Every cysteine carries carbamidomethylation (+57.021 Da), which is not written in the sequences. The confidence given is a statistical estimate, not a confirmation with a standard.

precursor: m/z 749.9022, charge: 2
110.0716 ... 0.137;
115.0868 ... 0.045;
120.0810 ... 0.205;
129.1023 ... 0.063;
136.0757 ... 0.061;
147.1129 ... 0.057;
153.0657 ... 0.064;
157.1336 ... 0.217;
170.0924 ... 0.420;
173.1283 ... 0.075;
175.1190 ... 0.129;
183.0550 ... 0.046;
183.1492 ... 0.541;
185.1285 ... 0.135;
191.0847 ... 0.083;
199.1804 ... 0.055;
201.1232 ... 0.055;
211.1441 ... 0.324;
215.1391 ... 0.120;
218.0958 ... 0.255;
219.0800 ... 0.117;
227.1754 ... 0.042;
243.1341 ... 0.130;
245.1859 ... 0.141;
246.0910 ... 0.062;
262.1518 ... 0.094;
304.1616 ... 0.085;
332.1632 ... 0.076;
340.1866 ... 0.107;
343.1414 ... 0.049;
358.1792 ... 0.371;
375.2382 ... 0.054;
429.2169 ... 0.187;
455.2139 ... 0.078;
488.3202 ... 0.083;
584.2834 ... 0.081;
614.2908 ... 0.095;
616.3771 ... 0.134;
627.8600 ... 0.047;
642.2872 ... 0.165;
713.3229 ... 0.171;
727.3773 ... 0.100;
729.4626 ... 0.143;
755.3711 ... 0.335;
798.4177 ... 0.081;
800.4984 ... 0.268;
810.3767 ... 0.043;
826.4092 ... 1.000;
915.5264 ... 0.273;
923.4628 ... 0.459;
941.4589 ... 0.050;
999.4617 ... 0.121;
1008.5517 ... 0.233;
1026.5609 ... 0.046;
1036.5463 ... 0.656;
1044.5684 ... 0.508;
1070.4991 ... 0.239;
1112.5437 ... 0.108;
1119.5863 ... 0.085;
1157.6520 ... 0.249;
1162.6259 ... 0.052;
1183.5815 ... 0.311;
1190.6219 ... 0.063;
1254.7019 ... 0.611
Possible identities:
1. IEFDHLAPLM(ox)ALL (prob. 99%)
Modified residues: oxidation on M10; Measured neutral mass: 1497.790 Da
Fragment matches:
826.4092,b_7
1036.5463,b_9
923.4628,b_8
358.1792,PLM(ox) internal
755.3711,b_6
1183.5815,b_10
1008.5517,a_9
120.0810,imm(F)
429.2169,APLM(ox) internal
642.2872,b_5
245.1859,y_2
110.0716,imm(H)
243.1341,b_2
215.1391,a_2
727.3773,a_6
614.2908,a_5
1119.5863,b_10-CH4SO
798.4177,a_7
332.1632,LM(ox)A internal
1190.6219,b_11-CH4SO
227.1754,y_2-H2O

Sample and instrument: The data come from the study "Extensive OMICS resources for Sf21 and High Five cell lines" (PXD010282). The study covers Spodoptera frugiperda and Trichoplusia ni. Sample details: strain: Sf21; material: cells; extract: tryptic peptides, high pH reversed-phase prefractionated; method: MaxQuant Andromeda peak list, HCD FTMS. Digestion: trypsin. The software merged each recognised isotope cluster into one peak at charge 1.